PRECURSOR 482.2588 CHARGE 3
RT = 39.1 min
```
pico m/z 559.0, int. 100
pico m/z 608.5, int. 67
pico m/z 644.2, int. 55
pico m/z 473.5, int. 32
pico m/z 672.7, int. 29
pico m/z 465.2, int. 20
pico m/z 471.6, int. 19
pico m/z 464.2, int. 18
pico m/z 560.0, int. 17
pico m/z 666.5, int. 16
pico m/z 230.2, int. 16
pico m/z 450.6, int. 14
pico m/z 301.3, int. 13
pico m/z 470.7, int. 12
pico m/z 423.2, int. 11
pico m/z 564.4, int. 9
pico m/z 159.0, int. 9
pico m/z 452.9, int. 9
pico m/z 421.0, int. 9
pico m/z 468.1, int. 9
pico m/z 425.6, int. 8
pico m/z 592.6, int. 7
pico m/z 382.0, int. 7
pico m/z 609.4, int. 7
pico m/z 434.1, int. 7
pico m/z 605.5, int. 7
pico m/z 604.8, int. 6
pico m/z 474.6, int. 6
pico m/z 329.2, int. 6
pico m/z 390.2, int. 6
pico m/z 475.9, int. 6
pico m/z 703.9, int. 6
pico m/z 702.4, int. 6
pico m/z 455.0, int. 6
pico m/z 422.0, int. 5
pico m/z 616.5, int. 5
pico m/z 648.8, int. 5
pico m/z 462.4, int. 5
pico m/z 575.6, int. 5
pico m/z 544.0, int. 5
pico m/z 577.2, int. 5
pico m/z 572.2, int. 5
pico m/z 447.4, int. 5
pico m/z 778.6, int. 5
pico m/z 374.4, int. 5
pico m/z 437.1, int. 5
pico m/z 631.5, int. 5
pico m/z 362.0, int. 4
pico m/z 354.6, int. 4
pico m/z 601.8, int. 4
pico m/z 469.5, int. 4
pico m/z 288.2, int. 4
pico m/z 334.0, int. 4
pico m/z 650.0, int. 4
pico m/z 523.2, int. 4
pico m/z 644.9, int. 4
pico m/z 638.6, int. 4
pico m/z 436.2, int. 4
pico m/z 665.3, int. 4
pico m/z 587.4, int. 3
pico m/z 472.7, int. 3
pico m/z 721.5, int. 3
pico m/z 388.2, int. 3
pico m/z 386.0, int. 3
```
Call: TGAVYLC[Propionamide]PLTAHK
How sure: probable, 90%
Calculated monoisotopic mass: 1443.7544 Da | Bond coverage: 6 of 12 | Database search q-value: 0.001 | Neutral mass: 1443.755 Da | Order taken from the database: Y5-L6, P8-K13
Fragment annotation:
```
pico m/z 559.0, int. 100 <y9++>
pico m/z 608.5, int. 67 <y10++>
pico m/z 644.2, int. 55 <y11++>
pico m/z 473.5, int. 32 <none>
pico m/z 672.7, int. 29 <y12++>
pico m/z 465.2, int. 20 <none>
pico m/z 471.6, int. 19 <none>
pico m/z 464.2, int. 18 <a5>
pico m/z 560.0, int. 17 <none>
pico m/z 666.5, int. 16 <y6>
pico m/z 230.2, int. 16 <b3>
pico m/z 450.6, int. 14 <none>
pico m/z 301.3, int. 13 <a4>
pico m/z 470.7, int. 12 <none>
pico m/z 423.2, int. 11 <none>
pico m/z 564.4, int. 9 <none>
pico m/z 159.0, int. 9 <b2>
pico m/z 452.9, int. 9 <none>
pico m/z 421.0, int. 9 <y7++>
pico m/z 468.1, int. 9 <none>
pico m/z 425.6, int. 8 <none>
pico m/z 592.6, int. 7 <none>
pico m/z 382.0, int. 7 <none>
pico m/z 609.4, int. 7 <none>
pico m/z 434.1, int. 7 <none>
pico m/z 605.5, int. 7 <none>
pico m/z 604.8, int. 6 <none>
pico m/z 474.6, int. 6 <none>
pico m/z 329.2, int. 6 <b4>
pico m/z 390.2, int. 6 <none>
pico m/z 475.9, int. 6 <none>
pico m/z 703.9, int. 6 <none>
pico m/z 702.4, int. 6 <none>
pico m/z 455.0, int. 6 <none>
pico m/z 422.0, int. 5 <none>
pico m/z 616.5, int. 5 <none>
pico m/z 648.8, int. 5 <none>
pico m/z 462.4, int. 5 <none>
pico m/z 575.6, int. 5 <none>
pico m/z 544.0, int. 5 <none>
pico m/z 577.2, int. 5 <none>
pico m/z 572.2, int. 5 <none>
pico m/z 447.4, int. 5 <none>
pico m/z 778.6, int. 5 <none>
pico m/z 374.4, int. 5 <none>
pico m/z 437.1, int. 5 <none>
pico m/z 631.5, int. 5 <none>
pico m/z 362.0, int. 4 <none>
pico m/z 354.6, int. 4 <none>
pico m/z 601.8, int. 4 <none>
pico m/z 469.5, int. 4 <none>
pico m/z 288.2, int. 4 <none>
pico m/z 334.0, int. 4 <none>
pico m/z 650.0, int. 4 <none>
pico m/z 523.2, int. 4 <none>
pico m/z 644.9, int. 4 <none>
pico m/z 638.6, int. 4 <none>
pico m/z 436.2, int. 4 <none>
pico m/z 665.3, int. 4 <none>
pico m/z 587.4, int. 3 <none>
pico m/z 472.7, int. 3 <none>
pico m/z 721.5, int. 3 <none>
pico m/z 388.2, int. 3 <none>
pico m/z 386.0, int. 3 <none>
```

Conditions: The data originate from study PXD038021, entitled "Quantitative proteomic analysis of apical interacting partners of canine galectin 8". The specimen is from Canis lupus familiaris. Recorded for this sample: treatment: GST-galectin 8 pull-down; extract: apical biotinylation and two-step affinity purification. The enzyme used for digestion was trypsin. Spectra were recorded on LTQ Orbitrap Elite using CID fragmentation. MS2 resolution: low (0.5 m/z tolerance).